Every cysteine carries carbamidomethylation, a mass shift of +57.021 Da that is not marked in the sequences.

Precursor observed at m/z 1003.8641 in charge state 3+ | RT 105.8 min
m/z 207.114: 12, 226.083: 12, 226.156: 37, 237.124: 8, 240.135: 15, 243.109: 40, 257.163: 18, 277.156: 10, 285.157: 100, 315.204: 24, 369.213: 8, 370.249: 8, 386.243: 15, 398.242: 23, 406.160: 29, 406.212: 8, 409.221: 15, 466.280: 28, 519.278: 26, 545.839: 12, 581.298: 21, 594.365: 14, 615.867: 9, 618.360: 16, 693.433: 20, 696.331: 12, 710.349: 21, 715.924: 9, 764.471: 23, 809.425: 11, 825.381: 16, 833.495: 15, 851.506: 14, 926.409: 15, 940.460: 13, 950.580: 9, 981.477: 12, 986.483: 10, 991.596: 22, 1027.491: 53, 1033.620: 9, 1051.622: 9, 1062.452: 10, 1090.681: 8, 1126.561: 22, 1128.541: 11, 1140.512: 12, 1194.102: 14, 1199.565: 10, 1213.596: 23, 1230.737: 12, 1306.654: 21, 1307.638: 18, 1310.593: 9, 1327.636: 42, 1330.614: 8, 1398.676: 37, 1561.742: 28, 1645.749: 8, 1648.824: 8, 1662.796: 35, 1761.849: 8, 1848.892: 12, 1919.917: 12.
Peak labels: y3 (466.280) | y4 (581.298) | y5 (696.331) | y6 (809.425) | y7 (940.460) | y8 (1027.491) | y9 (1126.561) | y10 (1213.596) | y11 (1327.636) | y12 (1398.676) | y13 (1561.742) | y14 (1662.796) | y15 (1761.849) | y16 (1848.892) | y17 (1919.917) | y22^2 (1194.102) | b3 (285.157) | b4 (398.242) | b10 (991.596) | b11 (1090.681) | b11^2 (545.839) | y11-NH3 (1310.593) | y14-NH3 (1645.749) | b13-H2O (1230.737) | b13-H2O^2 (615.867) | b15-H2O^2 (715.924) | a3 (257.163) | a4 (370.249) | int. PK (226.156) | int. PASL (369.213) | int. PKPASL (594.365)
Candidate sequences:
#1 GNLIPKPASLVASVTYANSVSMLDDKYR, almost certain, 99%
Precursor mass error: +2.1 ppm
Intensity explained: 57%
Bond coverage: 19 of 27
Neutral mass: 3008.570 Da

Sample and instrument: Sample organism: Bombyx mori. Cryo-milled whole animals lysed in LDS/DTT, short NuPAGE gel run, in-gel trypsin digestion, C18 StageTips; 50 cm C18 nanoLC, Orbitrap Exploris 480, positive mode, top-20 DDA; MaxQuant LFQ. Digestion of the proteins employed trypsin. Fragmentation by HCD; spectra measured on Orbitrap Exploris 480.